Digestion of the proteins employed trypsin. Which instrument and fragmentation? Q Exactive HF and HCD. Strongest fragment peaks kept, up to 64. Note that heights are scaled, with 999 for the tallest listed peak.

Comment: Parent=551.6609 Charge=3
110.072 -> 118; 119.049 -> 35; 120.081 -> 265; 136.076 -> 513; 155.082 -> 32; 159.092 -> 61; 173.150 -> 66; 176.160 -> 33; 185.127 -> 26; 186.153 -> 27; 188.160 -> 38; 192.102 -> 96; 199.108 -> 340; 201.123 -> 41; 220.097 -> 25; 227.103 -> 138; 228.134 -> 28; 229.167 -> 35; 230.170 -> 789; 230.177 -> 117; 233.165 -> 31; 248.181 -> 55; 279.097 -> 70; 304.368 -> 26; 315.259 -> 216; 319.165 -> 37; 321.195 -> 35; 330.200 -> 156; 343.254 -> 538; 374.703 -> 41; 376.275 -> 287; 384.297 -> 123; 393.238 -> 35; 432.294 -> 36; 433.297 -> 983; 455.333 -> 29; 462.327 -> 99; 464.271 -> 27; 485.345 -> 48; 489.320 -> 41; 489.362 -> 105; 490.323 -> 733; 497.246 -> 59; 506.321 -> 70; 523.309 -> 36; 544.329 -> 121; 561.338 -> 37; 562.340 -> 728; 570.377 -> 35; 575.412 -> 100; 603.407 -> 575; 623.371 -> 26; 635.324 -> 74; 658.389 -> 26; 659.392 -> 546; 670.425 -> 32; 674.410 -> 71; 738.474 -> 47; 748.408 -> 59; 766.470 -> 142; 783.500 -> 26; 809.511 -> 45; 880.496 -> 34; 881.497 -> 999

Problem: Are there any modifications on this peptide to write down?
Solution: Yes, it bears a TMT 6/10/11-plex tag on the N-terminus and a TMT 6/10/11-plex tag on K10.

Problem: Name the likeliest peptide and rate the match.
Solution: [TMT6plex]-LFLYDLPEGK[TMT6plex], probability 0.99

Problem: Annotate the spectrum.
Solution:
ion	m/z
imm F	120.08
imm Y	136.08
int PE-CO	199.11
int PE	227.10
tag ion	230.17
int YD	279.10
a1	315.26
y4-H2O++	321.20
y4++	330.20
b1	343.25
y1	376.28
y2	433.30
a2	462.33
b2	490.32
y3-H2O	544.33
y3	562.34
a3	575.41
b3	603.41
y4	659.39
a4	738.47
b4	766.47
b5	881.50

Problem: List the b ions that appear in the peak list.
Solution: b1, b2, b3, b4 and b5.

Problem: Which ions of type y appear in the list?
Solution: y1, y2, y3 and y4.